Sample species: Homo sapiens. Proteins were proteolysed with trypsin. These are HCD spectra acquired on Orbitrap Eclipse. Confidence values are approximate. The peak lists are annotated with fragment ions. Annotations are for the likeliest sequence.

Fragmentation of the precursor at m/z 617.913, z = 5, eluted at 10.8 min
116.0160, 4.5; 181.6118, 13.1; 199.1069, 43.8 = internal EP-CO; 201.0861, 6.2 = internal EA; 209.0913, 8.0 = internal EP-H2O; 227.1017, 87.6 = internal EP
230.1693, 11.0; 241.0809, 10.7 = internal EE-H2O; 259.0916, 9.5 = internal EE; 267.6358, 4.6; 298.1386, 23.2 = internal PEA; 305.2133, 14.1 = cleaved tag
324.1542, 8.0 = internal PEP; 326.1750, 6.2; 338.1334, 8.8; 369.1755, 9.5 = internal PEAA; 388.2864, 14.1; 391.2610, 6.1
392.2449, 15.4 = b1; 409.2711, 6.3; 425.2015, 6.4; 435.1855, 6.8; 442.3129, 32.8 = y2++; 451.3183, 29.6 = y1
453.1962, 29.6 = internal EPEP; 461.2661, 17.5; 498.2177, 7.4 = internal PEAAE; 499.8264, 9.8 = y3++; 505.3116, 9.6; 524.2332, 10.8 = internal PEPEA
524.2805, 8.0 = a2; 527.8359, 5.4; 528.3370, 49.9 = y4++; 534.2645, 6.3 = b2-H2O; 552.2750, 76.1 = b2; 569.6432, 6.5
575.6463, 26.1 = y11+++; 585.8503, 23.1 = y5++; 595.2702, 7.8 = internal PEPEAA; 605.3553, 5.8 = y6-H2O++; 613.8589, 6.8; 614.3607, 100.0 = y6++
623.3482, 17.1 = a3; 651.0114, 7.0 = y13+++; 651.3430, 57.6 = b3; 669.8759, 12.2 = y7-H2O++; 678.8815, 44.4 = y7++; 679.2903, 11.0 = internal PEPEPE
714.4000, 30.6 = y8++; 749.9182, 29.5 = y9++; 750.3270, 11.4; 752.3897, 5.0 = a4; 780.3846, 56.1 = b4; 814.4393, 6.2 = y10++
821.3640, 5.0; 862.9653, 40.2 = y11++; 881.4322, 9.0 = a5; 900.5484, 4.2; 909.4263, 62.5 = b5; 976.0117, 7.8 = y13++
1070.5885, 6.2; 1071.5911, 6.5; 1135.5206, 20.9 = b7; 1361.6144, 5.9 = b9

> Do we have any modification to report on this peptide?
Affirmative: a TMTpro tag on the N-terminus, carbamidomethylation on C2, a TMTpro tag on K19 and a TMTpro tag on K20.

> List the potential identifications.
[TMTpro]-SC[Carbamidomethyl]VEEPEPEPEAAEGDGDK[TMTpro]K[TMTpro]
Probability correct: 99%